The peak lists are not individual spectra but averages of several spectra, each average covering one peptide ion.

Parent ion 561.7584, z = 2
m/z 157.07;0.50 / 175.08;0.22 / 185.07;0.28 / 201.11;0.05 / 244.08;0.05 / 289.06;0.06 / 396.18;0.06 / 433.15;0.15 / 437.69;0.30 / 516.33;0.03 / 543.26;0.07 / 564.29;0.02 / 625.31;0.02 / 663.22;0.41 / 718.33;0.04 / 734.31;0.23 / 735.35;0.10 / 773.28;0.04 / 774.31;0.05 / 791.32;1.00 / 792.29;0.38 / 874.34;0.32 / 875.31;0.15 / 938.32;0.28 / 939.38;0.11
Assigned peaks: {"a2+ or y1-H2O+": 157.07, "y1+": 175.08, "b2+": 185.07, "y7++": 396.18, "y3+": 433.15, "b6-H2O+": 543.26, "y5+": 663.22, "y6+": 734.31, "y6+ 13C": 735.35, "y7-H2O+": 773.28, "y7-NH3+": 774.31, "y7+": 791.32, "y7+ 13C": 792.29, "y8+": 938.32, "y8+ 13C": 939.38}
Match: ALM[+15.9949]GATEEER
Chance of being right: 0.99
Order not fixed by the main ion series: A1-L2, T6-E7

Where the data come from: Species of origin: Zea mays. Fragmentation was carried out by HCD. Fragments were measured at unit resolution, so match them within 0.5 m/z.